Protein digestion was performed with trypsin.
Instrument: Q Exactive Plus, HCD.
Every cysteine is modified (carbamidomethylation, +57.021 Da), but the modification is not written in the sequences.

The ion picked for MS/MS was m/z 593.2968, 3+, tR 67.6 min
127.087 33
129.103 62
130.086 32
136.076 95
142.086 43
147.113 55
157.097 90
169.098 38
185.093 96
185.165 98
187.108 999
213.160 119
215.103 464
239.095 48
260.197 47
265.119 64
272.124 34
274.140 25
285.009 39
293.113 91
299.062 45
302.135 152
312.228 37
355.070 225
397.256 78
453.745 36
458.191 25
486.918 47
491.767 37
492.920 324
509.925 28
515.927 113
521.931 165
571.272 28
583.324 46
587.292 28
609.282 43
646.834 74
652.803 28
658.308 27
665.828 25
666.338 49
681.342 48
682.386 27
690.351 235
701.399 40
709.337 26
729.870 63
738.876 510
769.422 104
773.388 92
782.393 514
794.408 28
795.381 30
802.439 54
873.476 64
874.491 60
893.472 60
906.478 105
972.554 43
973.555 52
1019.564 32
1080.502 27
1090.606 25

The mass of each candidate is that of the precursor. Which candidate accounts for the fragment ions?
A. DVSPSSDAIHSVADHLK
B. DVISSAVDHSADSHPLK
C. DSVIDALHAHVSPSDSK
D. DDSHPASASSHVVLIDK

Answer: A, DVSPSSDAIHSVADHLK. Ion matches (b and y): 16 for A, 4 for B, 3 for C and 1 for D.

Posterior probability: 99%
Peak annotations:
129.103  y1-H2O+
130.086  y1-NH3+
147.113  y1+
157.097  internal SP-CO
185.093  internal SP
187.108  a2+
215.103  b2+
260.197  y2+
272.124  internal SPS
274.140  a3+
302.135  b3+
397.256  y3+
453.745  y8++
458.191  internal PSSDA
492.920  y14+++
521.931  y15+++
571.272  internal PSSDAI
583.324  y5+
587.292  precursor-H2O+++
646.834  y12++
681.342  y13-H2O++
682.386  y6+
690.351  y13++
729.870  y14-H2O++
738.876  y14++
769.422  y7+
773.388  y15-H2O++
782.393  y15++
906.478  y8+
1019.564  y9+
1090.606  y10+